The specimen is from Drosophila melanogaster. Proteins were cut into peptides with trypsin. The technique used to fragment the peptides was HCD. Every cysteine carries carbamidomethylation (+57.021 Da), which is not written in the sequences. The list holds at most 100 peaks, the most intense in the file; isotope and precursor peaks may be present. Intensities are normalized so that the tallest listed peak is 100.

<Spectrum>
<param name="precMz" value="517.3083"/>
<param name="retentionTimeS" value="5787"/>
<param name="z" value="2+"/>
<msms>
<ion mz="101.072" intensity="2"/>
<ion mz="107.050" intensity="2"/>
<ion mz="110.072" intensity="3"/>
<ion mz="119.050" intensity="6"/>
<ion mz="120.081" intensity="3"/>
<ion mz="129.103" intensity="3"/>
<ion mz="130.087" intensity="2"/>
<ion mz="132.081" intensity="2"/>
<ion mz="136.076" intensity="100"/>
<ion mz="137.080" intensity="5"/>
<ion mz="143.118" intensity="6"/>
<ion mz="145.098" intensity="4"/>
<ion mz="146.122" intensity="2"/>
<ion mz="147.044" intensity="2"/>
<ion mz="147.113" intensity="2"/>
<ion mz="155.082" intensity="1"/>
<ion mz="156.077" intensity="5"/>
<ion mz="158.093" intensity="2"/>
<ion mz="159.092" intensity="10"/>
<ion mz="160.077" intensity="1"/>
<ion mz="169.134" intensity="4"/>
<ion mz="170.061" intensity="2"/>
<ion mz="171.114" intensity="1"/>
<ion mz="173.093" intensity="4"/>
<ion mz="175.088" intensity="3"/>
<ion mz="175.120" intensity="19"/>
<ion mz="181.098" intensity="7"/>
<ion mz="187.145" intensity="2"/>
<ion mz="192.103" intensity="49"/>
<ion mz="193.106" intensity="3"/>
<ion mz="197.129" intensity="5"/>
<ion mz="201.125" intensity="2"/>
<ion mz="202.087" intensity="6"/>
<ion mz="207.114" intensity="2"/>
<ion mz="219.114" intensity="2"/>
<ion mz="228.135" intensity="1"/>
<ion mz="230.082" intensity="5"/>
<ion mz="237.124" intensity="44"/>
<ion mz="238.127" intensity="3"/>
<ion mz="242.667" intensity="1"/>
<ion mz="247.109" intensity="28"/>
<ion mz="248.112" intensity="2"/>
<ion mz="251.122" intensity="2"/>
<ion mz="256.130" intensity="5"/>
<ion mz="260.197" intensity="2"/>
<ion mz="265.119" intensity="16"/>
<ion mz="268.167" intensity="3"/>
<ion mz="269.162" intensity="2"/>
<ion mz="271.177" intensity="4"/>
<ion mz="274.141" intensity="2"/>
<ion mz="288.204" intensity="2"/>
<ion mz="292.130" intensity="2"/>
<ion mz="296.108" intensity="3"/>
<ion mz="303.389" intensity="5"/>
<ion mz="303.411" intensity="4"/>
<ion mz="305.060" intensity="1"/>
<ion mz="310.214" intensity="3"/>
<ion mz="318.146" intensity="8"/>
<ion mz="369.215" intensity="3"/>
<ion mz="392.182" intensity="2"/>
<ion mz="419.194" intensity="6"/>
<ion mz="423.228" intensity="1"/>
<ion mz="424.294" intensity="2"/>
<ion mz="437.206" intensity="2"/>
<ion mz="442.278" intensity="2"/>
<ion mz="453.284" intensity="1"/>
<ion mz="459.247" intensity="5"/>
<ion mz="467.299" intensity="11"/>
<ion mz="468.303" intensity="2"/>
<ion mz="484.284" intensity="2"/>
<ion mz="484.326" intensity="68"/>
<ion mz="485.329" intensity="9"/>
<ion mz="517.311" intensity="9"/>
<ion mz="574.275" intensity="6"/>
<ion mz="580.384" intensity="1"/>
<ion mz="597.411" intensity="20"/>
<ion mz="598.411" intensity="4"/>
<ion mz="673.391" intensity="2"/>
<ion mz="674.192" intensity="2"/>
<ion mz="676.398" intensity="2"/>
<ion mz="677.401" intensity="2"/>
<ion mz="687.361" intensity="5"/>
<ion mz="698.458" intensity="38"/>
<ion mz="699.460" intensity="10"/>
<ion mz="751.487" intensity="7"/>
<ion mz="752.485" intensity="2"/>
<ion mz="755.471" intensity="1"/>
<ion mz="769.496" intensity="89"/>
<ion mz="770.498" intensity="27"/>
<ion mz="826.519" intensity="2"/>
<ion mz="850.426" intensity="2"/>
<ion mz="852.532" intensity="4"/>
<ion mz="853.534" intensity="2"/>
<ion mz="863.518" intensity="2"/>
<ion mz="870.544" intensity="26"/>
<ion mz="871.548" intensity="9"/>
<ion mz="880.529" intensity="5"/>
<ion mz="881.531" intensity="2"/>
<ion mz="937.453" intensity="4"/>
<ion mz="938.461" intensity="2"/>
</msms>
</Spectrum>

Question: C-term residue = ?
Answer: Arginine (R)

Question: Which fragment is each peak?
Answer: [(175.120, "y1 +R"), (288.204, "y2 +L"), (484.326, "y4 +PV"), (242.667, "y4^2"), (597.411, "y5 +L"), (698.458, "y6 +T"), (769.496, "y7 +A"), (870.544, "y8 +T"), (265.119, "b2 +YT"), (437.206, "b4 +AT"), (158.093, "y1-NH3"), (271.177, "y2-NH3"), (467.299, "y4-NH3"), (580.384, "y5-NH3"), (751.487, "y7-H2O"), (852.532, "y8-H2O"), (247.109, "b2-H2O"), (318.146, "b3-H2O"), (419.194, "b4-H2O"), (237.124, "a2"), (517.311, "p^2"), (145.098, "int. TA-CO"), (155.082, "int. TA-H2O"), (169.134, "int. PV-CO"), (173.093, "int. TA"), (197.129, "int. PV"), (256.130, "int. TAT-H2O"), (274.141, "int. TAT"), (310.214, "int. LPV"), (136.076, "Imm-Y"), (137.080, "Imm-Y isotope"), (238.127, "a2 isotope"), (248.112, "b2-H2O isotope"), (468.303, "y4-NH3 isotope"), (485.329, "y4 isotope"), (598.411, "y5 isotope"), (699.460, "y6 isotope"), (752.485, "y7-H2O isotope"), (770.498, "y7 isotope"), (853.534, "y8-H2O isotope"), (871.548, "y8 isotope")]

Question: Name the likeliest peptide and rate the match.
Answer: YTATLPVLR (very high, 99%)
Apparently also in the isolation window: YCYQSYIDFHR, charge 3, m/z 517.90; its peaks: y3 459.247, y4 574.275, y5 687.361, y6 850.426, y7 937.453